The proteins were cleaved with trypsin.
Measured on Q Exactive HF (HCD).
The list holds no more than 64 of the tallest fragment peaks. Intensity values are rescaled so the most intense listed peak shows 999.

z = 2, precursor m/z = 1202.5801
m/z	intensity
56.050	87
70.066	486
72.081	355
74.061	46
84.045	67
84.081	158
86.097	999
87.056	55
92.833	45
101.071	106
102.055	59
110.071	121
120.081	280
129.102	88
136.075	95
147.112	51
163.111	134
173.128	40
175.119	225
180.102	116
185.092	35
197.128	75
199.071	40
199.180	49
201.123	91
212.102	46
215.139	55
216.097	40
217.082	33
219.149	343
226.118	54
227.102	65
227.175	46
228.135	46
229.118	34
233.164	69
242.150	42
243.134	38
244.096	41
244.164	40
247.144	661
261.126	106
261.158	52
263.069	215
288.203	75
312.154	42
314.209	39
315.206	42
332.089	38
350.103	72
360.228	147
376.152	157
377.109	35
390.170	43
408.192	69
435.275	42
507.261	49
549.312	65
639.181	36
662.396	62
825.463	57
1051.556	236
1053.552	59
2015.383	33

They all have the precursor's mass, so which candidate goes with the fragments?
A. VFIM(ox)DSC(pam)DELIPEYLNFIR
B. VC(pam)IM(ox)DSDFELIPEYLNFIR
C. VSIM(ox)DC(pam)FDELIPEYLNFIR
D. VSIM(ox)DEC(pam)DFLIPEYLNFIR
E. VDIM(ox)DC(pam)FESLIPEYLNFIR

Best fit: A
The b and y ion matches total 10 for A, 7 for B, 7 for C, 7 for D and 7 for E.

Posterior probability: 99%
Ion assignments: 175.119 y1+; 288.203 y2+; 435.275 y3+; 549.312 y4+; 662.396 y5+; 825.463 y6+; 1051.556 y8+; 247.144 b2+; 360.228 b3+; 507.261 b4+; 219.149 a2+; 199.180 int. LI-CO; 215.139 int. EL-CO; 227.102 int. PE; 227.175 int. LI; 228.135 int. LN; 233.164 int. FI-CO; 243.134 int. EL; 261.126 int. IM(ox); 261.158 int. FI; 263.069 int. M(ox)D; 332.089 int. M(ox)DS-H2O; 350.103 int. M(ox)DS; 376.152 int. IM(ox)D; 377.109 int. DSC(pam); 408.192 int. FIM(ox); 70.066 immonium P; 72.081 immonium V; 84.045 immonium E-H2O; 86.097 immonium L/I; 87.056 immonium N; 102.055 immonium E; 120.081 immonium F; 136.075 immonium Y